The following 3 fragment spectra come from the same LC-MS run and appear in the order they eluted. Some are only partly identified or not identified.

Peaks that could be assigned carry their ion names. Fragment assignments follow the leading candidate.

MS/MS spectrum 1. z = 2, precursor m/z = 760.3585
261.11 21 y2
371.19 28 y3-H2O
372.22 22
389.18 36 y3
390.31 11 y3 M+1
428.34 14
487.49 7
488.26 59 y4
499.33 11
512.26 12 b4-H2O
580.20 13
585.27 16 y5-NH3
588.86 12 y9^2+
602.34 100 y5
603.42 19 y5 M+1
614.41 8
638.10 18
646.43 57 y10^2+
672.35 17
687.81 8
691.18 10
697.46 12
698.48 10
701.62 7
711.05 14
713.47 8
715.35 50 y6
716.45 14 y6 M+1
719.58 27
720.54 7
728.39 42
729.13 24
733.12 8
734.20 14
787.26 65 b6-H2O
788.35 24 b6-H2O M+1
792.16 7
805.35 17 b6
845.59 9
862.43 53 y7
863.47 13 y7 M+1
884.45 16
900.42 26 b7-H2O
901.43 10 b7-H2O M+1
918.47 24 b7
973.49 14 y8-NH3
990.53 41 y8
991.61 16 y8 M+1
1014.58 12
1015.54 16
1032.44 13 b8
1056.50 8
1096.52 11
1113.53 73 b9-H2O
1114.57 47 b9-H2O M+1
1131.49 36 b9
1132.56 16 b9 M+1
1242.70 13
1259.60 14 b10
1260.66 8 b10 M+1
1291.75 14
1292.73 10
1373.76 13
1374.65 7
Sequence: EVDE(cam)QM(ox)LNVQNK
Conf.: tentative, 45%
Other contenders: EVD(cam)EQM(ox)LNVQNK (speculative, 30%); something unlisted (speculative, 25%)
Positional isomers that this scan does not fully resolve.

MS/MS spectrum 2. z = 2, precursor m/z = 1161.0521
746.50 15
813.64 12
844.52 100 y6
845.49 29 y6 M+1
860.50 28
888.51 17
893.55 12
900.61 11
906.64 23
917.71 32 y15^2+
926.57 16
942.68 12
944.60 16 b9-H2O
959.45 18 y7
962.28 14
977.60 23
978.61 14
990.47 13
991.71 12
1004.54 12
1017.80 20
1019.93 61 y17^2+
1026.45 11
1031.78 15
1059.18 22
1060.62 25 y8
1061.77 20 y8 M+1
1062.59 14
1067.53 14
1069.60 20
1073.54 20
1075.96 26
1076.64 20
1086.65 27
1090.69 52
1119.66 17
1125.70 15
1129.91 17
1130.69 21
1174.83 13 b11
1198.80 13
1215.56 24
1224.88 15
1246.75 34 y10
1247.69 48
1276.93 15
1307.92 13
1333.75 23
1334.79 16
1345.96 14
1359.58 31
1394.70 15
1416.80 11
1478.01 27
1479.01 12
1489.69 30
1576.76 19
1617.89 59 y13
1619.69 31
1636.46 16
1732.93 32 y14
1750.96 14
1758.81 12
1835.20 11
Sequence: GILGFTDEELVSTDFVHD(cam)NR
Conf.: speculative, 35%
Other contenders: GILGFTDEELVSTDFVH(cam)DNR (speculative, 35%); something unlisted (speculative, 30%)
Positional isomers that this scan does not fully resolve.

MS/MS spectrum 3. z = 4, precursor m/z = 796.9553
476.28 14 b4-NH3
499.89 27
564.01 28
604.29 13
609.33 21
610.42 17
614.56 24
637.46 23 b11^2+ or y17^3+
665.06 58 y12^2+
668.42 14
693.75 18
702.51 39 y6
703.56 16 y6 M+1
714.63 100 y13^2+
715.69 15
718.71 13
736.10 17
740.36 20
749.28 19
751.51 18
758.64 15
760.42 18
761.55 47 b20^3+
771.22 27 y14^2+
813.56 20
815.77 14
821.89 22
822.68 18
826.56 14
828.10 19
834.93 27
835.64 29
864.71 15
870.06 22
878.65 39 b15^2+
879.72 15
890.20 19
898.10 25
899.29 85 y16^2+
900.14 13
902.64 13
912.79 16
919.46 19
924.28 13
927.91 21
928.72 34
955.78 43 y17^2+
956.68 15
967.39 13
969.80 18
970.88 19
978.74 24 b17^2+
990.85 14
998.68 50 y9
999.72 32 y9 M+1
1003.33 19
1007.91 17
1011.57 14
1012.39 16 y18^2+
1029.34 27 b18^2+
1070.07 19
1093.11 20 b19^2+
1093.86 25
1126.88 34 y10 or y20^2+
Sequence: QHNIPELVNDLIQQLVTTKPAQPVAFLR via the M+2 peak
Conf.: good, 95%
Mods: none | Protein match: phosphopyruvate hydratase (eno29, Q9LEK6)

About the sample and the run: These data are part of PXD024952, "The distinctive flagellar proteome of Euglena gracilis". Sampled organism(s): Euglena gracilis. The sample: strain: Z1; medium: Hutner's medium; material: flagellar fraction. Digestion of the proteins employed trypsin. Fragmentation was carried out by CID, with LTQ Orbitrap Velos as the instrument. Fragment tolerance: 0.5 m/z.